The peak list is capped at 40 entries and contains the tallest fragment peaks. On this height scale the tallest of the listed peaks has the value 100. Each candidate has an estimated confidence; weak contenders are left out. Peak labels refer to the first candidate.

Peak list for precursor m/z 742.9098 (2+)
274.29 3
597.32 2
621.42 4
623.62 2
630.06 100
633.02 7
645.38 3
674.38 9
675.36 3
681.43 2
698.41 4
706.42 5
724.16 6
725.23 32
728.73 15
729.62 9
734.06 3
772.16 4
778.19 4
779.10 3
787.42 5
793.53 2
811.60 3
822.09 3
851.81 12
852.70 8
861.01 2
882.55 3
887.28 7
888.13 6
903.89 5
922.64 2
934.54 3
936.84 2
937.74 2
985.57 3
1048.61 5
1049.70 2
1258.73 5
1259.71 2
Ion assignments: 274.29 -> y2; 630.06 -> y11^2+; 674.38 -> y6; 675.36 -> y6 13C; 681.43 -> b6-NH3; 698.41 -> b6; 734.06 -> prec-H2O^2+; 787.42 -> y7; 793.53 -> b7-H2O; 811.60 -> b7; 934.54 -> y8; 1048.61 -> y9; 1049.70 -> y9 13C; 1258.73 -> y11; 1259.71 -> y11 13C
Suggested sequence: LLPINFIGNNDVR
Confidence in the match: 0.99
Modified residues: none
Monoisotopic mass: 1483.8147 Da
Explained intensity: 50%
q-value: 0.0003
Order taken from the database: P3-I4, G8-D11, V12-R13

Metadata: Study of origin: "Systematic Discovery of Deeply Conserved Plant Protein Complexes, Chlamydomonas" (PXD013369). Sample origin: Chlamydomonas reinhardtii. The sample was digested using trypsin. Low-resolution MS/MS; allow 0.5 m/z on fragment masses.